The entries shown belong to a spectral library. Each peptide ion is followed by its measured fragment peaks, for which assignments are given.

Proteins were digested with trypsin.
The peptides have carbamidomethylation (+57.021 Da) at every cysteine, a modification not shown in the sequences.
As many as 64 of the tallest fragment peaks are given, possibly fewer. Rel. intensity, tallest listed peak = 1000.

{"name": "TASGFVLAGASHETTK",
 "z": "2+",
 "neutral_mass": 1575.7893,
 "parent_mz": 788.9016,
 "mz": [110.071, 120.081, 126.055, 129.102, 130.086, 133.043, 136.076, 138.055, 145.097, 147.113, 173.092, 175.119, 204.087, 214.155, 225.123, 234.144, 275.139, 292.129, 299.134, 299.171, 317.145, 391.198, 418.209, 436.219, 446.203, 464.214, 478.250, 514.273, 527.256, 545.273, 553.234, 557.299, 563.283, 600.836, 615.310, 658.352, 659.341, 665.347, 666.309, 672.338, 702.343, 702.864, 703.361, 729.380, 757.388, 772.356, 773.388, 779.846, 784.055, 812.394, 830.399, 883.414, 894.396, 901.436, 1014.520, 1061.482, 1113.589, 1115.577, 1117.506, 1118.509, 1260.646, 1317.672, 1335.546, 1404.705],
 "h": [84, 173, 82, 354, 86, 80, 116, 82, 195, 193, 200, 148, 103, 146, 76, 105, 94, 210, 158, 147, 84, 130, 112, 182, 344, 231, 103, 273, 75, 293, 89, 98, 154, 158, 97, 118, 86, 143, 84, 128, 179, 172, 177, 81, 82, 89, 229, 279, 86, 89, 914, 91, 108, 946, 1000, 157, 494, 90, 148, 229, 94, 95, 179, 107],
 "ion": ["imm. H", "imm. F", "", "y1-H2O", "y1-NH3", "", "", "", "a2", "y1", "b2", "", "", "", "", "", "", "internal SGF", "b4-H2O", "", "b4", "internal SGFV", "", "a5", "b5-H2O", "b5", "y4", "", "", "b6-H2O", "", "y11^2", "b6", "", "y5", "b7-H2O", "y13^2", "", "", "", "y6", "y14^2", "y14^2+i", "", "", "", "", "", "", "y8-H2O", "y8", "", "", "y9", "y10", "", "y11", "", "", "", "y12", "y13", "", "y14"]}
Reliability: near certain

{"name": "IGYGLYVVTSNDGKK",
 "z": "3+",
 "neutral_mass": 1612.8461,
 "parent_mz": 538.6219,
 "mz": [120.081, 128.107, 129.102, 130.086, 131.081, 136.076, 143.118, 147.113, 159.076, 171.113, 171.149, 173.128, 175.119, 183.113, 185.164, 186.123, 187.107, 197.128, 200.139, 201.123, 215.139, 218.149, 221.092, 228.134, 233.165, 235.144, 240.134, 244.165, 258.145, 278.113, 282.181, 299.061, 301.059, 332.229, 334.175, 362.228, 363.202, 391.198, 417.032, 477.271, 487.322, 530.281, 561.301, 648.334, 662.356, 664.342, 666.332, 667.344, 677.840, 708.297, 711.436, 722.366, 736.452, 749.379, 766.398, 775.435, 810.510, 848.447, 874.506, 947.520, 948.505, 953.539, 975.552, 1110.581],
 "h": [900, 153, 1000, 239, 121, 964, 235, 428, 133, 259, 142, 611, 222, 279, 141, 117, 122, 88, 148, 619, 134, 125, 153, 92, 451, 114, 169, 317, 130, 151, 315, 230, 278, 91, 205, 89, 91, 137, 160, 98, 91, 108, 137, 190, 314, 114, 97, 142, 88, 106, 123, 86, 153, 546, 147, 330, 148, 531, 353, 248, 85, 117, 104, 212],
 "ion": ["", "", "y1-H2O", "y1-NH3", "", "imm. Y", "a2", "y1", "", "b2", "", "", "", "", "", "", "", "", "", "", "", "", "", "", "", "", "", "", "", "internal GYG", "", "", "", "y3", "b3", "", "a4", "b4", "", "", "", "", "y5", "y6", "", "", "", "b6", "", "", "", "", "", "y7", "", "", "", "y8", "", "y9", "", "", "", "y10"]}
Reliability: near certain

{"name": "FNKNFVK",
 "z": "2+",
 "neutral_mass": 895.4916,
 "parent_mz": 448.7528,
 "mz": [70.066, 72.081, 73.048, 74.061, 84.045, 84.081, 86.097, 87.056, 88.040, 91.058, 101.072, 102.055, 104.053, 110.071, 120.081, 129.102, 129.113, 130.086, 131.081, 133.043, 136.076, 143.118, 147.113, 157.097, 159.077, 165.102, 173.128, 175.118, 199.179, 204.134, 209.139, 216.098, 217.098, 223.108, 226.118, 234.123, 237.135, 243.145, 245.092, 246.180, 260.197, 262.118, 262.151, 312.167, 353.189, 360.028, 361.026, 361.186, 361.702, 362.026, 363.023, 366.706, 375.218, 393.250, 431.234, 440.239, 472.255, 489.281, 504.257, 507.292, 634.323, 635.399, 651.321, 749.431],
 "h": [50, 306, 17, 38, 43, 248, 270, 54, 16, 34, 17, 30, 30, 109, 1000, 545, 18, 244, 34, 30, 185, 57, 393, 26, 27, 31, 28, 96, 26, 34, 16, 15, 98, 56, 44, 31, 37, 15, 67, 56, 35, 98, 272, 16, 17, 44, 94, 31, 39, 137, 53, 39, 149, 28, 34, 61, 26, 34, 36, 87, 33, 114, 44, 42],
 "ion": ["", "imm. V", "", "", "", "imm. K-NH3", "", "imm. N", "", "", "", "", "", "", "imm. F", "y1-H2O", "", "y1-NH3", "", "", "", "", "y1", "", "", "", "", "", "", "", "", "", "", "", "", "a2", "", "internal NK", "b2-NH3", "y2", "", "b2", "", "", "", "", "", "internal NFV", "", "", "", "y6-NH3^2", "y6^2", "y3", "", "p-NH3^2", "", "y4-H2O", "b4", "y4", "", "", "b5", "y6"]}
Reliability: near certain

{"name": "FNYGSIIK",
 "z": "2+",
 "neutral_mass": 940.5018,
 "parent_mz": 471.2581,
 "mz": [70.066, 72.081, 84.081, 86.097, 120.081, 129.102, 130.086, 136.076, 147.113, 165.102, 169.133, 175.087, 175.119, 199.180, 201.123, 208.629, 217.097, 217.138, 218.150, 227.175, 234.123, 240.133, 242.187, 245.092, 258.145, 260.197, 262.118, 278.115, 289.161, 300.658, 308.125, 357.202, 373.283, 380.162, 380.698, 393.214, 403.198, 416.251, 421.209, 460.314, 503.260, 506.299, 517.333, 518.234, 600.310, 680.397, 713.393, 777.412, 794.438],
 "h": [45, 91, 46, 367, 1000, 99, 59, 119, 148, 26, 16, 22, 25, 177, 29, 16, 136, 18, 19, 233, 47, 32, 20, 118, 26, 104, 173, 15, 84, 102, 24, 21, 20, 15, 22, 18, 36, 67, 28, 24, 23, 17, 114, 16, 188, 183, 47, 72, 78],
 "ion": ["", "", "imm. K-NH3", "imm. L/I", "imm. F", "y1-H2O", "y1-NH3", "imm. Y", "y1", "", "", "", "", "internal II-CO", "internal SI", "", "", "", "", "internal II", "a2", "internal GSI-H2O", "y2-H2O", "b2-NH3", "internal GSI", "y2", "b2", "internal NY", "", "", "internal YGS", "", "y3", "", "", "", "", "", "internal YGSI", "y4", "", "", "y5", "", "", "y6", "", "y7-NH3", "y7"]}
Reliability: near certain

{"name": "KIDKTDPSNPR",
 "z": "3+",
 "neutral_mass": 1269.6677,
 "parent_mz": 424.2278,
 "mz": [102.055, 104.053, 110.072, 129.102, 130.087, 136.076, 139.087, 147.113, 155.081, 159.113, 167.082, 171.149, 175.119, 197.129, 197.164, 199.144, 207.113, 226.119, 230.149, 242.156, 244.129, 272.171, 275.207, 285.651, 303.213, 342.681, 343.233, 351.196, 374.705, 375.204, 383.711, 392.184, 392.240, 407.961, 408.212, 413.206, 414.721, 415.717, 418.556, 465.580, 473.245, 486.914, 505.240, 506.253, 515.257, 519.935, 529.308, 530.250, 536.247, 541.266, 554.322, 570.298, 572.297, 573.288, 573.766, 589.368, 598.794, 618.327, 649.331, 660.348, 664.366, 718.405, 748.404, 786.372],
 "h": [33, 39, 157, 1000, 105, 227, 47, 219, 34, 34, 118, 315, 228, 31, 69, 106, 94, 31, 87, 40, 37, 43, 104, 141, 48, 133, 39, 86, 35, 46, 32, 86, 40, 74, 39, 41, 41, 160, 194, 108, 92, 88, 160, 43, 43, 268, 32, 221, 32, 100, 36, 450, 86, 80, 127, 83, 91, 152, 257, 34, 118, 41, 76, 40],
 "ion": ["", "", "", "", "", "", "", "", "", "", "", "", "y1", "", "", "", "", "", "", "", "", "y2", "", "y5^2", "", "b6-NH3^2", "", "b6^2", "", "", "", "", "", "", "", "", "", "", "p-NH3^3", "", "y4", "", "", "y9-H2O^2", "y9^2", "", "", "", "", "", "", "y5", "", "", "", "", "", "", "", "", "", "", "", "y7"]}
Reliability: very likely

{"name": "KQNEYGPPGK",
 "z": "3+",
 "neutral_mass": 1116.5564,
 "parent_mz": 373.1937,
 "mz": [84.045, 84.081, 86.097, 87.056, 91.058, 101.071, 102.055, 104.045, 104.053, 110.071, 127.087, 129.102, 130.086, 136.076, 143.118, 147.113, 155.082, 157.083, 157.133, 171.112, 173.091, 175.119, 185.128, 186.087, 187.107, 187.144, 199.624, 200.140, 201.123, 204.134, 207.112, 226.155, 228.134, 239.089, 240.134, 266.165, 285.009, 287.007, 301.187, 303.213, 316.197, 329.513, 355.069, 357.068, 364.241, 398.240, 418.240, 445.243, 455.263, 483.219, 489.239, 493.767, 500.246, 545.364, 560.266, 561.346, 575.309, 616.402, 617.379, 631.385, 632.372, 646.349, 684.317, 761.378],
 "h": [58, 710, 824, 27, 36, 31, 76, 28, 643, 92, 100, 1000, 148, 647, 92, 261, 112, 90, 348, 60, 65, 239, 147, 30, 35, 29, 82, 56, 33, 94, 28, 93, 64, 78, 30, 92, 91, 251, 239, 277, 55, 82, 234, 424, 162, 141, 65, 107, 185, 35, 33, 277, 144, 68, 245, 31, 96, 164, 66, 164, 68, 127, 77, 152],
 "ion": ["imm. E-H2O", "imm. K-NH3", "", "imm. N", "", "imm. Q", "imm. E", "", "", "", "", "y1-H2O", "y1-NH3", "imm. Y", "", "y1", "", "", "", "", "", "", "", "", "y2-NH3", "", "y4^2", "", "", "y2", "", "", "y5^2", "", "b2-NH3", "", "", "", "y3", "", "", "", "", "", "", "y4", "", "", "y5", "b4-NH3", "", "", "b4", "", "", "", "", "", "", "", "", "", "", ""]}
Reliability: near certain